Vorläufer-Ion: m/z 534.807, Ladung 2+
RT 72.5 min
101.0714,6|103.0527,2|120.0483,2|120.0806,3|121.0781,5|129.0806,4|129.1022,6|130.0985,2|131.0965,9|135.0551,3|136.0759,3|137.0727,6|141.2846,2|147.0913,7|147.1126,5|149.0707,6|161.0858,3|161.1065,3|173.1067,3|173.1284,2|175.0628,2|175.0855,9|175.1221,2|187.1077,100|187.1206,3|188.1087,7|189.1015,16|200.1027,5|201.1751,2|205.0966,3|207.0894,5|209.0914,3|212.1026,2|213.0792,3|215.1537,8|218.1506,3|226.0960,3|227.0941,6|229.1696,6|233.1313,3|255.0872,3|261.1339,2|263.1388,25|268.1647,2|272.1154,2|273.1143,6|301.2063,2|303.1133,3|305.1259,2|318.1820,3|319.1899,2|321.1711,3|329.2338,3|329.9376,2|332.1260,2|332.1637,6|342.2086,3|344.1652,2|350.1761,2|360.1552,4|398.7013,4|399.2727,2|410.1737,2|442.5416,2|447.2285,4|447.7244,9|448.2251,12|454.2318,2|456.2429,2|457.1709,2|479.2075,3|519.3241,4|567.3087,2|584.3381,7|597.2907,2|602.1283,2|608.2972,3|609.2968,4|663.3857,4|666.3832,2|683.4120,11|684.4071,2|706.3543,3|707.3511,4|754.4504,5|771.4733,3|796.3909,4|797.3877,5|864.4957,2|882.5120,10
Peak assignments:
mz,ion
187.1077,y2
584.3381,b5
683.4120,b6
342.2086,b6^2
754.4504,b7
882.5120,b8
454.2318,b4-NH3
567.3087,b5-NH3
666.3832,b6-NH3
864.4957,b8-H2O
101.0714,Imm-Q
188.1087,y2 iso1
Proposed sequence: KVENLVAQPA (confidence 90%)
Modified residues: none
Intensity explained: 33%
Backbone bonds with an ion: 4 of 9
Protein: glutamate synthase (ferredoxin) (LOC112286024, A0A7I4EPB0)
Protein positions: 1617-1626
Species: Physcomitrium patens
Stretches of unproven order: K1-L5, P9-A10

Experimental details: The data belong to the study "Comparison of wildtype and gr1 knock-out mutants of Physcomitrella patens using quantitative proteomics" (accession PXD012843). organism=Physcomitrium patens. The study asks how loss of the plastid/mitochondrial glutathione reductase GR1 affects the moss proteome and redox balance. Wild-type background (redox sensor line) and gr1 knockout protonema were metabolically labelled with 15N and mixed, under low light or after 1 h of high light, with one label swap per light condition. Protease used: trypsin. Fragment spectra were generated by HCD and measured on Q Exactive.